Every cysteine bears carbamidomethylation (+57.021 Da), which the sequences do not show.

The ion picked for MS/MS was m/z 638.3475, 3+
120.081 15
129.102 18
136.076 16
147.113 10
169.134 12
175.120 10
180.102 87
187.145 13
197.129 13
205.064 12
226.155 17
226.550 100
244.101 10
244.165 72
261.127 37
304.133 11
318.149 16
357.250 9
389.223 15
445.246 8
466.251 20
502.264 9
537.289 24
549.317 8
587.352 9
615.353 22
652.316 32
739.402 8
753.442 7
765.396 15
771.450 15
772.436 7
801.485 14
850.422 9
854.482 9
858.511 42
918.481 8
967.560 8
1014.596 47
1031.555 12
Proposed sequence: FETPKFVVTVIDAPGHR
Certainty: 90%
Modified residues: none
Mass error: -0.0 ppm
Intensity explained: 18%
Peak assignments:
120.081 Imm-F
175.120 y1
318.149 y6-NH3^2+
466.251 y4
537.289 y5
652.316 y6
765.396 y7
1031.555 b9-H2O
Probably co-isolated: IM(+15.99)GVGPLYAIPK (2+, m/z 637.86): y1 147.113, y2 244.165, b2 261.127, y3 357.250, y7 801.485, y8 858.511, b9 918.481, y10 1014.596

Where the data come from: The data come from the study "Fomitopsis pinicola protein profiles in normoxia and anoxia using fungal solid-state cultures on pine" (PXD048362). Biological source: Fomitopsis pinicola. Protease for the digest: trypsin. Instrument | Orbitrap Exploris 480.